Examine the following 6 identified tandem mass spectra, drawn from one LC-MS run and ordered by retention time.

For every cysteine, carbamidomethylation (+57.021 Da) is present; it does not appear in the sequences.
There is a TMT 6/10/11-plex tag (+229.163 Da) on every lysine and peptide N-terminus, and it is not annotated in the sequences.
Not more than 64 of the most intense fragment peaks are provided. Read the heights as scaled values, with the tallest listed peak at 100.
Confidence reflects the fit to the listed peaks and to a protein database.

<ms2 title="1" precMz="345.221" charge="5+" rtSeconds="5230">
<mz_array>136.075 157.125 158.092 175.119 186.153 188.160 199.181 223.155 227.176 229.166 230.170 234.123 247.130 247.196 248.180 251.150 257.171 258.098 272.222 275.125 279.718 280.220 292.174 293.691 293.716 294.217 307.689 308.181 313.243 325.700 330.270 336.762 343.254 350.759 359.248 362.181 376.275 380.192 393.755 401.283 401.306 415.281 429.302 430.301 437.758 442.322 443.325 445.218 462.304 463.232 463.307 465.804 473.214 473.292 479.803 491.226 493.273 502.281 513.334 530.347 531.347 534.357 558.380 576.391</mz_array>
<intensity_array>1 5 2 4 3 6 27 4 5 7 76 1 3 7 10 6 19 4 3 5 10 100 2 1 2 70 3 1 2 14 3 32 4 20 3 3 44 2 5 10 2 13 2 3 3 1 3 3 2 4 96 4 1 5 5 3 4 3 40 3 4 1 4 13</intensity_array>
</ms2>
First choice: KLEELHHK with an M+1 precursor
Confidence: 99%
Chemical formula: C70[13C]12H136N17[15N]3O19
Explained intensity: 42%
Bonds covered: 7 of 7
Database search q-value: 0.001
Stretches of unproven order: none
Peak labels:
| m/z | ion |
|---|---|
| 230.170 | intact tag |
| 257.171 | y2++ |
| 294.217 | b1++ |
| 325.700 | y3++ |
| 350.759 | b2++ |
| 359.248 | y1-NH3 |
| 362.181 | int. ELH-H2O |
| 376.275 | y1 |
| 380.192 | int. ELH |
| 415.281 | b3++ |
| 437.758 | y5-H2O++ |
| 479.803 | b4++ |
| 502.281 | y6-H2O++ |
| 513.334 | y2 |

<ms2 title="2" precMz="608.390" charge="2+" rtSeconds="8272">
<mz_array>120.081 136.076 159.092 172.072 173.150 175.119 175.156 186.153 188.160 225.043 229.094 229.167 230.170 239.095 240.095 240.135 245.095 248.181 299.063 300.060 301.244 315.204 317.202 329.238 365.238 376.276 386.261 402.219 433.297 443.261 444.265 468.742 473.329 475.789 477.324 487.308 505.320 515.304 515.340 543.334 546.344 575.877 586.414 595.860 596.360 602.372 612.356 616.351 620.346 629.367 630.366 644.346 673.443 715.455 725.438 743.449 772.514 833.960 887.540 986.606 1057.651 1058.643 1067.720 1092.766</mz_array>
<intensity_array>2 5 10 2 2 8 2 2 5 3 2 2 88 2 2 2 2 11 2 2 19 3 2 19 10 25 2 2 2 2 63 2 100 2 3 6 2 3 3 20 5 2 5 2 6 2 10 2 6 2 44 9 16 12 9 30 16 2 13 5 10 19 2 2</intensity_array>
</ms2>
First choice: VDVSLPK
Confidence: 99%
Chemical formula: C50[13C]8H100N10[15N]2O15
Explained intensity: 73%
Bonds covered: 6 of 6
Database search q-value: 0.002
Stretches of unproven order: none
Peak labels:
| m/z | ion |
|---|---|
| 230.170 | intact tag |
| 301.244 | a1 |
| 329.238 | b1 |
| 376.276 | y1 |
| 444.265 | b2 |
| 473.329 | y2 |
| 515.340 | a3 |
| 543.334 | b3 |
| 586.414 | y3 |
| 602.372 | a4 |
| 612.356 | b4-H2O |
| 630.366 | b4 |
| 673.443 | y4 |
| 715.455 | a5 |
| 725.438 | b5-H2O |
| 743.449 | b5 |
| 772.514 | y5 |
| 887.540 | y6 |

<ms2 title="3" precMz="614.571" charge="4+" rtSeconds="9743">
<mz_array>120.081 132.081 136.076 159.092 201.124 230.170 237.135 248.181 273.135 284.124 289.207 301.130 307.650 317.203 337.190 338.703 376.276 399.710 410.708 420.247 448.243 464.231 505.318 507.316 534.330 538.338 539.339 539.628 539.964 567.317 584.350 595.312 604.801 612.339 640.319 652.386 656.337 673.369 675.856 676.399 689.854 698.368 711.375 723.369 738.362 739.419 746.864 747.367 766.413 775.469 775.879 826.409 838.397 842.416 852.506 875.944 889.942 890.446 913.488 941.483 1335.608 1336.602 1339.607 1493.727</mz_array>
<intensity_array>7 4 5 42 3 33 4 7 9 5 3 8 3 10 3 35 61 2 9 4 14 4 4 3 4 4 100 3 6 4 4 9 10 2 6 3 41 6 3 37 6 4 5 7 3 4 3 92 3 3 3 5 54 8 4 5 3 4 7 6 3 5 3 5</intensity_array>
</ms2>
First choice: SMFQDVRDAVDWVHYK with an M+1 precursor
Confidence: 99%
Chemical formula: C106[13C]8H170N26[15N]2O30S
Explained intensity: 76%
Bonds covered: 13 of 15
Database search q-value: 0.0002
Stretches of unproven order: V6-D8
Peak labels:
| m/z | ion |
|---|---|
| 120.081 | imm. F |
| 136.076 | imm. Y |
| 159.092 | imm. W |
| 230.170 | intact tag |
| 237.135 | int. VH |
| 273.135 | int. HY-CO |
| 289.207 | a1 |
| 301.130 | int. HY |
| 317.203 | b1 |
| 338.703 | y3++ |
| 376.276 | y1 |
| 420.247 | a2 |
| 448.243 | b2 |
| 539.339 | y2 |
| 539.628 | y11+++ |
| 539.964 | y11+++ isotope |
| 567.317 | a3 |
| 595.312 | b3 |
| 604.801 | b8++ |
| 640.319 | b9++ |
| 676.399 | y3 |
| 689.854 | b10++ |
| 723.369 | b4 |
| 738.362 | b11-H2O++ |
| 747.367 | b11++ |
| 775.469 | y4 |
| 838.397 | b5 |
| 889.942 | b13++ |
| 890.446 | b13++ isotope |
| 1493.727 | b11 |

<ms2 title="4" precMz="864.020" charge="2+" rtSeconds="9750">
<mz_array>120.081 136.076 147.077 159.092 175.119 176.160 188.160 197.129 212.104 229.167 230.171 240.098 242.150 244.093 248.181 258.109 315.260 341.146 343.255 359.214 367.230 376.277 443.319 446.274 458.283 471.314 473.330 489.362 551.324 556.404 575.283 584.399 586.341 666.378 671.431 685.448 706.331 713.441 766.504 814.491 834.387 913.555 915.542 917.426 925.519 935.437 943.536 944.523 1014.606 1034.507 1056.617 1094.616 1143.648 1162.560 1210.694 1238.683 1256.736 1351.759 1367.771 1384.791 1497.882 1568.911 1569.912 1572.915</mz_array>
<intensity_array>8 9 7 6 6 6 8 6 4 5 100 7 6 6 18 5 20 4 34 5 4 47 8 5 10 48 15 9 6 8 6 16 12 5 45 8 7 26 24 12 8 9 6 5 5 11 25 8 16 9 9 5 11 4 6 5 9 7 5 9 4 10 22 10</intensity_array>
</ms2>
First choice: LQLETEIE(-18.01)ALK
Confidence: 90%
Chemical formula: C73[13C]8H137N15[15N]2O23
Explained intensity: 66%
Bonds covered: 9 of 10
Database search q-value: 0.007
Stretches of unproven order: E8-A9
Peak labels:
| m/z | ion |
|---|---|
| 230.171 | intact tag |
| 242.150 | int. QL |
| 315.260 | a1 |
| 343.255 | b1 |
| 376.277 | y1 |
| 443.319 | a2 |
| 471.314 | b2 |
| 489.362 | y2 |
| 556.404 | a3 |
| 584.399 | b3 |
| 671.431 | y4 |
| 685.448 | a4 |
| 713.441 | b4 |
| 766.504 | y5-H2O |
| 814.491 | b5 |
| 913.555 | y6 |
| 915.542 | a6 |
| 925.519 | b6-H2O |
| 943.536 | b6 |
| 1014.606 | y7 |
| 1056.617 | b7 |
| 1143.648 | y8 |
| 1210.694 | a9 |
| 1238.683 | b9 |
| 1256.736 | y9 |
| 1351.759 | b10 |
| 1367.771 | y10-NH3 |
| 1384.791 | y10 |

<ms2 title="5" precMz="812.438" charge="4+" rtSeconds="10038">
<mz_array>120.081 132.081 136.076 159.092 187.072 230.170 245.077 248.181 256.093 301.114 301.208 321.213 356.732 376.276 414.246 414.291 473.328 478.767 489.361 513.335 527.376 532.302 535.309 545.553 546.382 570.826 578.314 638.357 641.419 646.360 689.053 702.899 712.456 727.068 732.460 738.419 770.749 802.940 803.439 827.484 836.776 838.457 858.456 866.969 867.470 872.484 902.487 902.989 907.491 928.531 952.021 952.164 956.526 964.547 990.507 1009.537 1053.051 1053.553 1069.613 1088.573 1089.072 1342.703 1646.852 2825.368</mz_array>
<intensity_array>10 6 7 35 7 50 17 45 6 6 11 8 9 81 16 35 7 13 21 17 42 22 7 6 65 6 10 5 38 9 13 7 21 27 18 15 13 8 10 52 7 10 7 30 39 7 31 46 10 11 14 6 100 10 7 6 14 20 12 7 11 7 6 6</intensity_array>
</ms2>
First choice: ALINADELASDVAGAEALLDRHQEHK with an M+2 precursor
Confidence: 99%
Chemical formula: C134[13C]8H232N38[15N]2O46
Explained intensity: 68%
Bonds covered: 22 of 25
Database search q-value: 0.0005
Stretches of unproven order: L19-D20, H22-E24
Peak labels:
| m/z | ion |
|---|---|
| 187.072 | int. AD |
| 230.170 | intact tag |
| 245.077 | int. DE |
| 301.114 | int. NAD |
| 301.208 | b1 |
| 376.276 | y1 |
| 414.291 | b2 |
| 513.335 | y2 |
| 527.376 | b3 |
| 532.302 | y6++ |
| 578.314 | y13+++ |
| 641.419 | b4 |
| 646.360 | y8++ |
| 702.899 | y9++ |
| 712.456 | b5 |
| 738.419 | y10++ |
| 802.940 | y11++ |
| 803.439 | y11++ isotope |
| 827.484 | b6 |
| 838.457 | y12++ |
| 858.456 | y13-NH3++ |
| 866.969 | y13++ |
| 867.470 | y13++ isotope |
| 902.487 | y14++ |
| 902.989 | y14++ isotope |
| 907.491 | y5 |
| 928.531 | a7 |
| 952.021 | y15++ |
| 956.526 | b7 |
| 1009.537 | y16++ |
| 1053.051 | y17++ |
| 1053.553 | y17++ isotope |
| 1069.613 | b8 |
| 1088.573 | y18++ |
| 1089.072 | y18++ isotope |
| 1342.703 | b11 |

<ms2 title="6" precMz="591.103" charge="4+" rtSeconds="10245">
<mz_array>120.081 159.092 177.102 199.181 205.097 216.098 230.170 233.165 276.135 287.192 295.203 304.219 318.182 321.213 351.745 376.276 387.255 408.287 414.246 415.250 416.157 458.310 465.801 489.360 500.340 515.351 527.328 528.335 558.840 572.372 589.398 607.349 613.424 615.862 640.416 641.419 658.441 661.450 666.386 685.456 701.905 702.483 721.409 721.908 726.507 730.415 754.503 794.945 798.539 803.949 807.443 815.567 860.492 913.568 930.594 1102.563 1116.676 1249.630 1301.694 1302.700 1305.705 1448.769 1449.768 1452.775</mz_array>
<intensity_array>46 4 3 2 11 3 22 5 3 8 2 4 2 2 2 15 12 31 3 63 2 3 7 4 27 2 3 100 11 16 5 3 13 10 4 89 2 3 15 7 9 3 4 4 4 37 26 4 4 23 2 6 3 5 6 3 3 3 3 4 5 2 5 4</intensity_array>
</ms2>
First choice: GQLLIFGATNWDLIGRK with an M+1 precursor
Confidence: 99%
Chemical formula: C104[13C]8H180N26[15N]2O27
Explained intensity: 91%
Bonds covered: 15 of 16
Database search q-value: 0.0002
Stretches of unproven order: G15-R16
Peak labels:
| m/z | ion |
|---|---|
| 120.081 | imm. F |
| 159.092 | imm. W |
| 177.102 | int. FG-CO |
| 205.097 | int. FG |
| 216.098 | int. TN |
| 230.170 | intact tag |
| 276.135 | int. FGA |
| 287.192 | b1 |
| 295.203 | y3++ |
| 318.182 | int. IFG |
| 351.745 | y4++ |
| 376.276 | y1 |
| 387.255 | a2 |
| 408.287 | y5++ |
| 415.250 | b2 |
| 416.157 | int. NWD |
| 465.801 | y6++ |
| 500.340 | a3 |
| 515.351 | y2-NH3 |
| 528.335 | b3 |
| 558.840 | y7++ |
| 572.372 | y3-NH3 |
| 589.398 | y3 |
| 607.349 | y8-NH3++ |
| 613.424 | a4 |
| 615.862 | y8++ |
| 641.419 | b4 |
| 666.386 | y9++ |
| 685.456 | y4-NH3 |
| 701.905 | y10++ |
| 702.483 | y4 |
| 721.409 | y11-H2O++ |
| 721.908 | y11-NH3++ |
| 726.507 | a5 |
| 730.415 | y11++ |
| 754.503 | b5 |
| 794.945 | y12-H2O++ |
| 798.539 | y5-NH3 |
| 803.949 | y12++ |
| 815.567 | y5 |
| 860.492 | y13++ |
| 913.568 | y6-NH3 |
| 930.594 | y6 |
| 1116.676 | y7 |

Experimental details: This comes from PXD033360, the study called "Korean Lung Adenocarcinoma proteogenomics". Organism of origin: Homo sapiens. The sample: material: lung tissue; clinical group: never-smoker lung adenocarcinoma without EGFR or ALK alteration; extract: tryptic peptides, high-pH reversed-phase fraction, global proteome; fraction: 7. Proteins were cut into peptides with trypsin. Peptides were fragmented with HCD and the spectra were recorded on Q Exactive.